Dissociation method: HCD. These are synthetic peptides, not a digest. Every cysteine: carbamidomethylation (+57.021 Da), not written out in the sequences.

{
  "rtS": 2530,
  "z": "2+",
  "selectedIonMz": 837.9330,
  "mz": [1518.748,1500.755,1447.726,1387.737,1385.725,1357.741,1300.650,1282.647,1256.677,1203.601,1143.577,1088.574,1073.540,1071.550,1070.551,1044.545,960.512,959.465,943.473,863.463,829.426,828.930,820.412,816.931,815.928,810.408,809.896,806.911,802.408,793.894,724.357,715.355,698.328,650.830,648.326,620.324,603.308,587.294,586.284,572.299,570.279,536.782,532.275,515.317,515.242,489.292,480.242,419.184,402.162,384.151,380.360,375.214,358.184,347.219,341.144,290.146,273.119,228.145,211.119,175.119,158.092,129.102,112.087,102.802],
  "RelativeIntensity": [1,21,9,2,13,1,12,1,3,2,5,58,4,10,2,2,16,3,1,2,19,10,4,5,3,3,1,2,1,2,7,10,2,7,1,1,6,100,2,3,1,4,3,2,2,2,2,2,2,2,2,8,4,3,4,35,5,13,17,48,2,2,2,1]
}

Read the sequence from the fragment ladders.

The precursor's neutral mass is 1673.851 Da, given m/z 837.9330 and charge 2+.

Here is the y series, read from the C-terminus and starting from water plus a proton (19.018):
y1 175.119: +156.101 = R
y2 290.146: +115.027 = D
y3 419.184: +129.038 = E
y4 532.275: +113.091 = L/I
y5 603.308: +71.033 = A
y7 863.463: +260.155 = possibly F + L/I (order not shown)
y8 960.512: +97.049 = P
y9 1088.574: +128.062 = Q
y10 1203.601: +115.027 = D
y11 1300.650: +97.049 = P
y12 1447.726: +147.076 = F
From the last y ion to the whole peptide (MH+): 227.13 = possibly A + R, or L/I + N, or Q + V (order not shown)

The b-ion series, read from the N-terminus, with a start of 1.007 (one proton):
b2 228.145: +227.138 = possibly A + R, or L/I + N, or Q + V (order not shown)
b3 375.214: +147.069 = F
b5 587.294: +212.080 = possibly D + P (order not shown)
b6 715.355: +128.061 = Q
b8 959.465: +244.110 = possibly F + P, or L/I + M (order not shown)
b10 1143.577: +184.112 = possibly A + L/I (order not shown)
b11 1256.677: +113.100 = L/I
b12 1385.725: +129.048 = E
b13 1500.755: +115.030 = D
What is left from the last b ion to MH+ less water: 156.09 = R

The complement of y 863.463 lies 147.06 from b 959.465: F
The complement of y 603.308 lies 113.09 from b 959.465: L/I

Reading, N- to C-terminus: [gap 227.138]FPDQPFLALEDR (unresolved stretches are given as masses). Leu and Ile weigh the same, so both are written L.

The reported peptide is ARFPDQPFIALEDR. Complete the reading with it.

The gap of 227.138 is AR, calculated 227.138.
The peptide's calculated mass is 1673.853 Da.

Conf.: confident, 99%
Peak labels: 175.119 (y1), 290.146 (y2), 419.184 (y3), 532.275 (y4), 603.308 (y5), 863.463 (y7), 960.512 (y8), 1088.574 (y9), 1203.601 (y10), 1300.650 (y11), 650.830 (y11(2+)), 1447.726 (y12), 724.357 (y12(2+)), 802.408 (y13(2+)), 228.145 (b2), 375.214 (b3), 587.294 (b5), 715.355 (b6), 959.465 (b8), 480.242 (b8(2+)), 536.782 (b9(2+)), 1143.577 (b10), 572.299 (b10(2+)), 1256.677 (b11), 1385.725 (b12), 1500.755 (b13), 158.092 (y1-17), 273.119 (y2-17), 402.162 (y3-17), 515.242 (y4-17), 586.284 (y5-17), 943.473 (y8-17), 1070.551 (y9-18), 1071.550 (y9-17), 1282.647 (y11-18), 793.894 (y13-17(2+)), 211.119 (b2-17), 358.184 (b3-17), 698.328 (b6-17), 620.324 (b11-17(2+)), 347.219 (a3), 828.930 (parent-18(2+)), 829.426 (parent-17(2+)), 341.144 (internal PDQ), 112.087 (imm. R-17)